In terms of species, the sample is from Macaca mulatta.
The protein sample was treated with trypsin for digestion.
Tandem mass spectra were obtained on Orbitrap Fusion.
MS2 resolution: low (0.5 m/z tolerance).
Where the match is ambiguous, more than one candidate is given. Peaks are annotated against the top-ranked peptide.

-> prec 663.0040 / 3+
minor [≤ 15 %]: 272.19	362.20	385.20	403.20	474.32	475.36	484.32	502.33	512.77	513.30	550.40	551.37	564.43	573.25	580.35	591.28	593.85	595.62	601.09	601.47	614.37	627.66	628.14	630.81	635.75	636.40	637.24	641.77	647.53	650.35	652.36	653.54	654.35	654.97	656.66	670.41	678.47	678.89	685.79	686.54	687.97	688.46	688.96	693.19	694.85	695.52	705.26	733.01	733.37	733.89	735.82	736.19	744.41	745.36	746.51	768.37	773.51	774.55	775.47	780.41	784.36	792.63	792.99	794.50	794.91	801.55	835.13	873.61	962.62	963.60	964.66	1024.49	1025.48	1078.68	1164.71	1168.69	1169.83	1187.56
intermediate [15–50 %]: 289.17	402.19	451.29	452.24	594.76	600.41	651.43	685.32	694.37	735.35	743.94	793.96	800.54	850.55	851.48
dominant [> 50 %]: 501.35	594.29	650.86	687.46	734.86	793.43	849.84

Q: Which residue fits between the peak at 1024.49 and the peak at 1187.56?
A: Gap 163.07: tyrosine (Y), residue mass 163.06.

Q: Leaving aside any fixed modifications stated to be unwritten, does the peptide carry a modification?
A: Yes, list a TMTpro tag on the N-terminus, oxidation on M1 and carbamidomethylation on C3.

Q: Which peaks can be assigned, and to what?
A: 272.19 y2-NH3+, 289.17 y2+, 385.20 y3-NH3+, 402.19 y3+, 403.20 y3+ isotope, 452.24 b1+, 484.32 y4-NH3+, 501.35 y4+, 502.33 y4+ isotope, 512.77 b6++, 594.29 b7++, 600.41 y5+, 650.86 b8++, 670.41 y6-NH3+, 685.32 b9-H2O++, 687.46 y6+, 694.37 b9++, 734.86 b10-H2O++, 743.94 b10++, 768.37 y13++, 780.41 b4+, 793.43 b11++, 800.54 y7+, 801.55 y7+ isotope, 849.84 b12++, 963.60 y8+, 1024.49 b6+, 1025.48 b6+ isotope, 1078.68 y9+, 1187.56 b7+

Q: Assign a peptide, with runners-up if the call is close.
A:
#1 [TMTpro]-M[Oxidation]PC[Carbamidomethyl]AEDYLSVVLNR (0.99)

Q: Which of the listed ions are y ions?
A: y2, y3, y4, y5, y6, y7, y8, y9 and y13.

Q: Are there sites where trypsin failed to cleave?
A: Missed cleavages: none.

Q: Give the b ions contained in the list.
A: b1, b4, b6, b7, b8, b9, b10, b11 and b12.

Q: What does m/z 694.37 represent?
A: The m/z 694.37 peak is b9++, meaning the first 9 residues (MPCAEDYLS), charge 2+.